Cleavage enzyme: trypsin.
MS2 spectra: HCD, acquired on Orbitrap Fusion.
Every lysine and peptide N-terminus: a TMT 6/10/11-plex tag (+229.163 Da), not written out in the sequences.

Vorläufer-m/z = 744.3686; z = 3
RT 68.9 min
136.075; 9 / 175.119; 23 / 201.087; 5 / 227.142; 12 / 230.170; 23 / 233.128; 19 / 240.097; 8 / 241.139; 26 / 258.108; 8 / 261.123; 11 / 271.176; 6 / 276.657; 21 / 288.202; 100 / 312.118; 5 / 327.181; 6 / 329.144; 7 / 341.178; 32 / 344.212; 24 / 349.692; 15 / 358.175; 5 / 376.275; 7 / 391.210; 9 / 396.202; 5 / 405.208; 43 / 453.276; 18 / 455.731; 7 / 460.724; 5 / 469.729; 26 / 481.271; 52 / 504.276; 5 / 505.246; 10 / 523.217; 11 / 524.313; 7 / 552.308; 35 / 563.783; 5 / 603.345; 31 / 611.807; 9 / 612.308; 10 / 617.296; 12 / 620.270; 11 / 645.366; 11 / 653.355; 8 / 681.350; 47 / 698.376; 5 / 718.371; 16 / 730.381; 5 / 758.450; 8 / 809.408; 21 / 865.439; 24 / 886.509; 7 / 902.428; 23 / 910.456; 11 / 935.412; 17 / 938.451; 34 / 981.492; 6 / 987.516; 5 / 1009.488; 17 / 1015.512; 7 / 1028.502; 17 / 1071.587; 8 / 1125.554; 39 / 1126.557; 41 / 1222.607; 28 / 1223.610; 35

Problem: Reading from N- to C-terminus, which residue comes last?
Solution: Arginine [R].

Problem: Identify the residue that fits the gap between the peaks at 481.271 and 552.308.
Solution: The step is 71.037; alanine (A) has residue mass 71.037 and matches it.

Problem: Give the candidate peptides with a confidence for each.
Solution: NHAEQEAPPYFDVTDLR (99%)

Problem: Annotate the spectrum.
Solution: immonium Y (136.075), y1 (175.119), int. AE (201.087), cleaved tag (230.170), int. PY-CO (233.128), int. EQ-H2O (240.097), b2²⁺ (241.139), int. EQ (258.108), int. PY (261.123), y2-NH3 (271.176), b3²⁺ (276.657), y2 (288.202), int. AEQ (329.144), b4²⁺ (341.178), b1 (344.212), int. PPY (358.175), b5-H2O²⁺ (396.202), b5²⁺ (405.208), a2 (453.276), b6-H2O²⁺ (460.724), b6²⁺ (469.729), b2 (481.271), y4 (504.276), b7²⁺ (505.246), int. PYFD (523.217), a3 (524.313), b3 (552.308), y5 (603.345), y10²⁺ (611.807), y10²⁺ iso1 (612.308), int. PPYFD (620.270), a4 (653.355), b4 (681.350), y6 (718.371), b5 (809.408), y7 (865.439), a6 (910.456), b6 (938.451), a7 (981.492), b7 (1009.488), y8 (1028.502), y9 (1125.554), y9 iso1 (1126.557), y10 (1222.607), y10 iso1 (1223.610)

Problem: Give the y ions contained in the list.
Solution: y1, y2, y4, y5, y6, y7, y8, y9 and y10.

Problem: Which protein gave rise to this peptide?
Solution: FI23916p1 (13506, Q9W259), residues 62 to 78 (not unique: other genes encoding it, 1).